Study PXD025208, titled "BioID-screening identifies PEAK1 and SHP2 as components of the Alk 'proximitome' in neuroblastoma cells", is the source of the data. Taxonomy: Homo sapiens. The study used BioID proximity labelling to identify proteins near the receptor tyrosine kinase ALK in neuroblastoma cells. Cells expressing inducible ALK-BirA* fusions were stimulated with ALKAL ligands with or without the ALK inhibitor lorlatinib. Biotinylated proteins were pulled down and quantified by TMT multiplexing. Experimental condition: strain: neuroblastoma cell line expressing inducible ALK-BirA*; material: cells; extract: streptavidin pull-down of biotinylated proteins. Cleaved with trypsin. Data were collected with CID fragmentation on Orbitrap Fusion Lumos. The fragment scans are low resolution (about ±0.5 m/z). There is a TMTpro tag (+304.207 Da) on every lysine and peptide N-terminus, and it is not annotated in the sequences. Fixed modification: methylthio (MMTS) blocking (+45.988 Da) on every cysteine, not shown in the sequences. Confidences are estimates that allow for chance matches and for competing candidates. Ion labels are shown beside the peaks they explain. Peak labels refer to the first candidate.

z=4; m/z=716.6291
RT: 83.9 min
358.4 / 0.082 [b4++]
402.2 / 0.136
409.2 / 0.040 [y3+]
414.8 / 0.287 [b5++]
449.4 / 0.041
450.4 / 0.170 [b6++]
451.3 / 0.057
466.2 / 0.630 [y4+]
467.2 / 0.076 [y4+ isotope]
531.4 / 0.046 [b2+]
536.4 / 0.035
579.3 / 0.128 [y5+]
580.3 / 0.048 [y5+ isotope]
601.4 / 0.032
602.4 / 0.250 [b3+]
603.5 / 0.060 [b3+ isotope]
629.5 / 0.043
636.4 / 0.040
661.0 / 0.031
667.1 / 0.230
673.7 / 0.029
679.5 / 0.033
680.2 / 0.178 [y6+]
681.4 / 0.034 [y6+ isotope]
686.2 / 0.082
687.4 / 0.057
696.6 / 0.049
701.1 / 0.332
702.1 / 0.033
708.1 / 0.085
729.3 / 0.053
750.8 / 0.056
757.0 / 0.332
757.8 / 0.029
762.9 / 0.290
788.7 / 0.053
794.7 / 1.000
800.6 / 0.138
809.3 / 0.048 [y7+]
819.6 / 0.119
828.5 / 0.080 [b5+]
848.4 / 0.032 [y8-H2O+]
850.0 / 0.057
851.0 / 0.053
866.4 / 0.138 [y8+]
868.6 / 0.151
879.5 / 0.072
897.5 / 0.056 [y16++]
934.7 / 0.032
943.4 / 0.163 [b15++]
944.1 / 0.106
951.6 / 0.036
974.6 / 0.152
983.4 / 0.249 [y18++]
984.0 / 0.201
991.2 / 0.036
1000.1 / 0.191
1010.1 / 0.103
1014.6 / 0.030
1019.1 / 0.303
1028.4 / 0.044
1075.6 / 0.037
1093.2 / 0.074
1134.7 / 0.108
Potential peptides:
1) LIALLANGEFHSGEQLGETLGM[Oxidation]SR (0.99)
Modified residues: oxidation on M22
Calculated monoisotopic mass: 2862.4870 Da
Source protein: Bifunctional ligase/repressor BirA (birA, P06709)
Order not shown by the fragments: L1-I2, N7-G8, E9-Q15, M22-R24